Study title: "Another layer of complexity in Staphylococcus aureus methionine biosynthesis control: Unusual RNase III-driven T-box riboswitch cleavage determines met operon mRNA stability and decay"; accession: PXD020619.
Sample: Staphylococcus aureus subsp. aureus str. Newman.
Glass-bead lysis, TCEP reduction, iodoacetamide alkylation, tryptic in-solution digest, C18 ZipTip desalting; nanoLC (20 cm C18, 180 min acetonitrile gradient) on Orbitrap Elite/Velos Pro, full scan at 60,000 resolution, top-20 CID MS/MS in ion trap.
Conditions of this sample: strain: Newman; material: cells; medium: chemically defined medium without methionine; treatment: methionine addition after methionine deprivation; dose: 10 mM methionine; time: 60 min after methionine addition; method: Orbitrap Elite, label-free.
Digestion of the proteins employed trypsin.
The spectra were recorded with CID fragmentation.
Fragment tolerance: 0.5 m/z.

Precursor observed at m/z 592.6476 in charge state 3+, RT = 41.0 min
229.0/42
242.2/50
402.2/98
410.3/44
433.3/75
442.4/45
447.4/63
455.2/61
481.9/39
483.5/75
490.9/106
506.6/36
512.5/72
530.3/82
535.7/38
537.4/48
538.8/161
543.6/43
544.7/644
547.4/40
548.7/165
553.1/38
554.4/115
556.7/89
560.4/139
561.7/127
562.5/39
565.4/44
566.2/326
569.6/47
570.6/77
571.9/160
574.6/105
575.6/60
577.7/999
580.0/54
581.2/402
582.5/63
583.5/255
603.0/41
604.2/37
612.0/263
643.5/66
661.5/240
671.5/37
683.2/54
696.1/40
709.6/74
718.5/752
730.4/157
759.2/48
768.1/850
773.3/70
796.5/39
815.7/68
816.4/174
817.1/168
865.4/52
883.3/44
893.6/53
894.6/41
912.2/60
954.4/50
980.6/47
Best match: [Carbamidomethyl]-SPVNVNQSYSIKPGTK (confidence 0.80)
Measured neutral mass: 1774.921 Da
What each peak is: 402.2 y4, 530.3 y5, 643.5 y6, 730.4 y7, 893.6 y8, 447.4 y8 2+, 980.6 y9, 490.9 y9 2+, 612.0 y11 2+, 661.5 y12 2+, 718.5 y13 2+, 768.1 y14 2+, 816.4 y15 2+, 544.7 y15 3+, 242.2 b2, 455.2 b4, 554.4 b5, 796.5 b7, 883.3 b8, 815.7 b15 2+